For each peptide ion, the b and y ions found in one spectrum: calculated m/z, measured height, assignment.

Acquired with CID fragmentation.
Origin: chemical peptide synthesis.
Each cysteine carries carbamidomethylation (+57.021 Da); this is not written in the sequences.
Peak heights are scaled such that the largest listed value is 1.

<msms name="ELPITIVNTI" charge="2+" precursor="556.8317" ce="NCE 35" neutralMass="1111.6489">
<peak_mz>233.150 243.134 340.187 347.193 446.261 453.271 660.393 667.403 766.471 870.529 880.514 981.562</peak_mz>
<y>0.030 0.040 0.020 0.160 0.670 0.100 0.180 1.000 0.390 0.040 0.060 0.080</y>
<ion>"y2+" "b2+" "b3+" "y3+" "y4+" "b4+" "y6+" "b6+" "b7+" "y8+" "b8+" "b9+"</ion>
</msms>

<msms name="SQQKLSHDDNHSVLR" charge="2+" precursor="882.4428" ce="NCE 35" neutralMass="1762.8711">
<peak_mz>288.203 344.156 387.271 472.251 474.303 577.265 585.336 590.279 611.362 646.821 672.367 710.868 725.405 774.898 795.387 809.426 838.927 840.432 924.453 955.459 1039.480 1092.518 1153.523 1179.550 1290.582 1292.634 1377.614 1420.729 1476.683 1589.767</peak_mz>
<y>0.030 0.070 0.030 0.070 0.110 0.010 0.290 0.030 0.130 0.030 0.130 0.230 0.750 0.090 0.020 0.220 0.010 0.550 0.310 0.400 0.500 0.480 0.080 1.000 0.090 0.510 0.030 0.100 0.040 0.090</y>
<ion>"y2+" "b3+" "y3+" "b4+" "y4+" "b10++" "b5+" "y10++" "y5+" "y11++" "b6+" "y12++" "y6+" "y13++" "b14++" "b7+" "y14++" "y7+" "b8+" "y8+" "b9+" "y9+" "b10+" "y10+" "b11+" "y11+" "b12+" "y12+" "b13+" "b14+"</ion>
</msms>

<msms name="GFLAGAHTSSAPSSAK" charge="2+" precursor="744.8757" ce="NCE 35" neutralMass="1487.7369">
<peak_mz>305.182 318.181 389.218 392.214 418.211 446.240 486.741 489.267 500.746 517.277 522.259 549.272 550.770 560.304 586.289 636.304 642.831 647.336 654.336 671.823 716.365 734.368 755.383 835.416 842.416 929.448 972.474 1000.485 1043.512 1097.537 1100.533 1171.570 1184.569 1271.601 1284.654 1342.639</peak_mz>
<y>0.070 0.140 0.040 0.040 0.050 0.060 0.120 0.690 0.020 0.120 0.030 0.020 0.200 0.200 0.510 0.100 0.300 0.190 0.370 0.020 0.100 0.330 0.130 0.810 0.110 0.140 1.000 0.530 0.200 0.030 0.570 0.230 0.050 0.070 0.010 0.140</y>
<ion>"y3+" "b3+" "b4+" "y4+" "y9++" "b5+" "y10++" "y5+" "b11++" "b6+" "y11++" "b12++" "y12++" "y6+" "y13++" "b14++" "y14++" "y7+" "b7+" "b15++" "y15++" "y8+" "b8+" "y9+" "b9+" "b10+" "y10+" "b11+" "y11+" "b12+" "y12+" "y13+" "b13+" "b14+" "y14+" "b15+"</ion>
</msms>

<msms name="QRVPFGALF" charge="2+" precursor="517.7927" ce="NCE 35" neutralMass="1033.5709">
<peak_mz>166.086 279.170 285.167 378.711 384.235 407.229 435.253 628.357 651.350 685.378 750.419 756.415 869.499</peak_mz>
<y>0.070 0.140 0.030 0.110 0.070 0.020 1.000 0.050 0.080 0.020 0.030 0.290 0.140</y>
<ion>"y1+" "y2+" "b2+" "b7++" "b3+" "y4+" "b8++" "b5+" "y6+" "b6+" "y7+" "b7+" "b8+"</ion>
</msms>

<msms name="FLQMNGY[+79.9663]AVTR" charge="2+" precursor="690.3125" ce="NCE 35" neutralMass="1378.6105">
<peak_mz>261.160 276.167 345.155 373.665 375.235 389.218 430.687 446.272 520.259 560.236 616.778 634.302 746.323 860.366 934.353 991.407 1005.390 1104.458 1119.465 1205.506 1232.549</peak_mz>
<y>0.120 0.210 0.030 0.090 0.130 0.460 0.040 0.320 0.180 0.710 0.290 0.380 0.650 0.720 0.230 1.000 0.090 0.210 0.130 0.080 0.130</y>
<ion>"b2+" "y2+" "y5++" "y6++" "y3+" "b3+" "y7++" "y4+" "b4+" "y9++" "y10++" "b5+" "y6+" "y7+" "b7+" "y8+" "b8+" "b9+" "y9+" "b10+" "y10+"</ion>
</msms>

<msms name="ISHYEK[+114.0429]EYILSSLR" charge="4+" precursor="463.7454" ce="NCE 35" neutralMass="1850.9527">
<peak_mz>175.119 201.123 231.637 288.203 315.648 334.494 338.182 344.721 375.235 388.849 408.231 426.253 436.717 451.245 493.249 501.246 522.260 551.286 559.954 575.351 580.297 582.770 611.843 630.288 639.312 676.364 688.435 695.854 739.370</peak_mz>
<y>0.160 0.040 0.090 0.280 0.020 0.010 0.020 0.020 0.280 0.040 0.050 0.760 0.130 0.090 0.200 0.050 0.030 0.050 0.050 0.440 0.090 0.320 0.020 0.180 1.000 0.010 0.020 0.270 0.020</y>
<ion>"y1+" "b2+" "y4++" "y2+" "b5++" "b7+++" "b3+" "y6++" "y3+" "b8+++" "y9+++" "y7++" "b6++" "y10+++" "b11+++" "b4+" "b12+++" "y12+++" "b13+++" "y5+" "y13+++" "b8++" "y9++" "b5+" "b9++" "y10++" "y6+" "b10++" "b11++"</ion>
</msms>

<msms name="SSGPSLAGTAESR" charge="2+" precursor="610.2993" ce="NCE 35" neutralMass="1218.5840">
<peak_mz>175.071 262.151 310.654 329.146 391.194 402.714 416.178 446.230 462.231 494.757 529.262 563.278 566.783 600.299 620.300 657.320 691.337 758.368 804.421 829.405 891.453 958.448 988.506 1045.480</peak_mz>
<y>0.010 0.110 0.020 0.020 0.080 0.020 0.050 0.030 0.180 0.420 0.300 0.200 0.120 0.220 0.840 0.080 1.000 0.040 0.130 0.040 0.040 0.070 0.050 0.060</y>
<ion>"b2+" "y2+" "y6++" "b4+" "y3+" "y8++" "b5+" "y9++" "y4+" "y10++" "b6+" "y5+" "y12++" "b7+" "y6+" "b8+" "y7+" "b9+" "y8+" "b10+" "y9+" "b11+" "y10+" "b12+"</ion>
</msms>

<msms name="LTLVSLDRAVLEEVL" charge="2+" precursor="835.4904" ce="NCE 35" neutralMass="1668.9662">
<peak_mz>328.223 360.213 427.292 489.255 514.324 534.824 578.832 591.366 602.340 627.408 655.888 671.882 701.408 720.409 728.424 742.435 769.943 772.445 778.948 898.536 928.546 969.573 1043.573 1068.641 1156.657 1181.725 1243.689 1310.768 1342.758 1439.810</peak_mz>
<y>0.020 0.030 0.050 0.040 0.030 0.030 0.010 0.050 0.090 0.050 0.070 0.030 0.050 0.540 0.050 0.050 1.000 0.060 0.090 0.100 0.020 0.050 0.180 0.330 0.050 0.150 0.140 0.140 0.030 0.080</y>
<ion>"b3+" "y3+" "b4+" "y4+" "b5+" "b10++" "y10++" "b11++" "y5+" "b6+" "b12++" "y12++" "y6+" "b13++" "y13++" "b7+" "b14++" "y7+" "y14++" "b8+" "y8+" "b9+" "y9+" "b10+" "y10+" "b11+" "y11+" "b12+" "y12+" "b13+"</ion>
</msms>